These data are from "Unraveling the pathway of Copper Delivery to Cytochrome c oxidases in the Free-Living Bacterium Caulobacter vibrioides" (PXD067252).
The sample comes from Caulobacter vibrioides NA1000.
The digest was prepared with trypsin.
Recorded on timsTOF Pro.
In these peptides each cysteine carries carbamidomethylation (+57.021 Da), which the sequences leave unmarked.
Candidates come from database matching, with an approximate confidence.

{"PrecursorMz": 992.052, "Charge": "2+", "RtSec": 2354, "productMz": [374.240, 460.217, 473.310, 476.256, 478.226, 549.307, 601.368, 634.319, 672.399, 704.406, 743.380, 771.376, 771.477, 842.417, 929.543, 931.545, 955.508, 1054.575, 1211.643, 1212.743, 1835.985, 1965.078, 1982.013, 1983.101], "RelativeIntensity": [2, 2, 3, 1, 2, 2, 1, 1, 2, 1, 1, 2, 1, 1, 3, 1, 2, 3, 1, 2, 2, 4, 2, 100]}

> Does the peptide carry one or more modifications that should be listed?
No reportable modification.

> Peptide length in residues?
Its length is 20 residues.

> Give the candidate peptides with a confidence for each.
FTTGAVGHALVASVAQVNLK
Probability correct: 99%

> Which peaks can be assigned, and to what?
374.240  y3
460.217  b5-H2O
473.310  y4
478.226  b5
601.368  y5
634.319  b7
672.399  y6
771.376  b8
771.477  y7
842.417  b9
929.543  y9
955.508  b10
1054.575  b11
1212.743  y12
1983.101  p